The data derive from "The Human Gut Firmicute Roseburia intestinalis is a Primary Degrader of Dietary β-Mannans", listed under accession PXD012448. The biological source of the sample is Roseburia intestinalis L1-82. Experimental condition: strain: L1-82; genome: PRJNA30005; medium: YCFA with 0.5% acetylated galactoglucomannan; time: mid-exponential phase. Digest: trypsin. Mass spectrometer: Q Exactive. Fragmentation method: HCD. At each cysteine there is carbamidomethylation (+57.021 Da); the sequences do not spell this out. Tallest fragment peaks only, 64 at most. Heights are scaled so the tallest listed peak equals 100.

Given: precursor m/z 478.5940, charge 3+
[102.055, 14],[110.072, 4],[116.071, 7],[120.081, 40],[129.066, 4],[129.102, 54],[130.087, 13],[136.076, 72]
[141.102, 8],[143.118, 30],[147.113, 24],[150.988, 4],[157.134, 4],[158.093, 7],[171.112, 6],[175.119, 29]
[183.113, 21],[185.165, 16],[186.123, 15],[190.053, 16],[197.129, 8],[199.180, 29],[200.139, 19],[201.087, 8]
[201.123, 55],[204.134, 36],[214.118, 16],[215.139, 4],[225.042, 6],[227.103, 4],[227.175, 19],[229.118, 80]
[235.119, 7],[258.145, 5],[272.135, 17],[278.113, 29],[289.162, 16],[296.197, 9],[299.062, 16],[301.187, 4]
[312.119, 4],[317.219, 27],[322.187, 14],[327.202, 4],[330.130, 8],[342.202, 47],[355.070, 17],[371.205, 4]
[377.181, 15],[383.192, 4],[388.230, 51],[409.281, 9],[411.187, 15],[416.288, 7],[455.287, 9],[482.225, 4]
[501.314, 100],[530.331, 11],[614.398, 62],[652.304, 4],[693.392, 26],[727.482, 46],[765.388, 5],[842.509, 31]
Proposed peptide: EEAVAAGLYNVIGK 0.98
Mods: none | Calculated monoisotopic mass: 1432.7562 Da | Precursor mass error: +2.8 ppm | Bonds covered: 7 of 13 | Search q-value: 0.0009 | Taxon: Roseburia intestinalis | Observed mass: 1432.760 Da | Order not fixed by the main ion series: E1-A3, V4-L8
Fragment ions: a1 102.055, y1-H2O 129.102, y1-NH3 130.087, Imm-Y 136.076, y1 147.113, y2-H2O 186.123, y2 204.134, b3-H2O 312.119, y3 317.219, internal NVI 327.202, b3 330.130, internal YNV 377.181, b4-H2O 411.187, y4 416.288, b5-H2O 482.225, y5 530.331, y6 693.392
Probable co-eluting peptide: LDLLLVNR, charge 2, m/z 478.30; its peaks: y1 175.119, b2 229.118, y2 289.162, b3 342.202, y3 388.230, b4 455.287, y4 501.314, y5 614.398, y6 727.482, y7 842.509